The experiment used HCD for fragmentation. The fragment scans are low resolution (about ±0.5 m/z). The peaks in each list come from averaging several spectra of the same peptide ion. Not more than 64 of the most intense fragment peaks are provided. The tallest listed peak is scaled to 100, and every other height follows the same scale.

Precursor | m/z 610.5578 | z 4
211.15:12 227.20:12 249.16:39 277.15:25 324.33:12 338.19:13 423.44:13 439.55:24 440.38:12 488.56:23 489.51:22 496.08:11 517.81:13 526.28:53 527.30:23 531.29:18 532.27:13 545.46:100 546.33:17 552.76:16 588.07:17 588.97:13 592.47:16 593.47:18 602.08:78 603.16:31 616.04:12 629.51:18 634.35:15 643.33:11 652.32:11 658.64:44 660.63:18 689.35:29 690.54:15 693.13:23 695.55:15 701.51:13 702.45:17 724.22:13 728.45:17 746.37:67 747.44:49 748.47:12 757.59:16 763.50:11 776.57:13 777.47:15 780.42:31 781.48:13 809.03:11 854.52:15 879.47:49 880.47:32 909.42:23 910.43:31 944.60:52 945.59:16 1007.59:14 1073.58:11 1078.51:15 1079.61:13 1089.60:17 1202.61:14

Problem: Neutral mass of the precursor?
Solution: In daltons, 2438.202, from (m/z − 1.00728) × 4.

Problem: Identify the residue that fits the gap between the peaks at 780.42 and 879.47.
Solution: The spacing comes out at 99.05. That corresponds to valine (V), residue mass 99.07.

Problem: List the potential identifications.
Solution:
1. VNEHYHVPLLLSQYGYSTYR (secure)

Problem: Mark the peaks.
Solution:
338.19,y2
526.28,y4
527.30,y4 isotope
545.46,b9++
602.08,b10++
643.33,b5
658.64,b11++
689.35,y5
690.54,y5 isotope
693.13,b12-H2O++
746.37,y6
780.42,b6
781.48,b6 isotope
879.47,b7
880.47,b7 isotope
909.42,y7
1089.60,b9
1202.61,b10